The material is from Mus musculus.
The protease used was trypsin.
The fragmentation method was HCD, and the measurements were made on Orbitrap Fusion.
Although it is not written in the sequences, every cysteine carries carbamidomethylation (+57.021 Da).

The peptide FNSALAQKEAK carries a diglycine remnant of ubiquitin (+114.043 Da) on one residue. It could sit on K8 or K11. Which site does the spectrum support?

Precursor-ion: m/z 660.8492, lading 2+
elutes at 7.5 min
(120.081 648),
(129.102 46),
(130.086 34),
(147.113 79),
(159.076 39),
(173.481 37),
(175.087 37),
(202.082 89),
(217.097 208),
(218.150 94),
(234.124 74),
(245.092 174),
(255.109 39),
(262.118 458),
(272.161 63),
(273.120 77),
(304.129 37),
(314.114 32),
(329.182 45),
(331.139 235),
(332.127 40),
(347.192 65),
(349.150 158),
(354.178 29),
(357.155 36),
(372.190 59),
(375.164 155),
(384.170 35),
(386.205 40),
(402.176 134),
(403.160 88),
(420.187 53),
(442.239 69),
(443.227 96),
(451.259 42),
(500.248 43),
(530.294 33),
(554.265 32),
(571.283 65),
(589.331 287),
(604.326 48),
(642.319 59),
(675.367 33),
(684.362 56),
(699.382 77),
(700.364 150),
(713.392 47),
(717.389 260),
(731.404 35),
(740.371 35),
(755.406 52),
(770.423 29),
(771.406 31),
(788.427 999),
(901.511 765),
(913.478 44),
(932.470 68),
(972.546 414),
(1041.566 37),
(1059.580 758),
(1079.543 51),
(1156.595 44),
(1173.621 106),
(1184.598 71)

Modified at K8: FNSALAQK[GG]EAK. Ion evidence (y1 at 147.113, y2 at 218.150 and y3 at 347.192) fits K8, not K11.

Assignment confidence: confident, 99%
Labelled peaks:
788.43  y6
901.51  y7
1059.58  y9
120.08  immonium F
262.12  b2
972.55  y8
589.33  y4
717.39  y5
331.14  b3-H2O
245.09  b2-NH3
349.15  b3
700.36  y5-NH3
402.18  b4-H2O
1173.62  y10
443.23  int. K[GG]EA
218.15  y2
202.08  int. NS
403.16  b4-NH3
147.11  y1
699.38  y5-H2O
273.12  int. NSA
234.12  a2
442.24  int. AQK[GG]
347.19  y3
571.28  int. AQK[GG]E
272.16  int. SAL
372.19  int. K[GG]E
420.19  b4
129.10  y1-H2O
329.18  y3-H2O
500.25  int. QK[GG]E
451.26  y7²⁺
332.13  b3-NH3
386.21  y6-NH3²⁺
159.08  int. SA
255.11  int. NSA-H2O
1041.57  y9-H2O
130.09  y1-NH3
530.29  y9²⁺
771.41  y6-NH3
770.42  y6-H2O
354.18  int. K[GG]E-H2O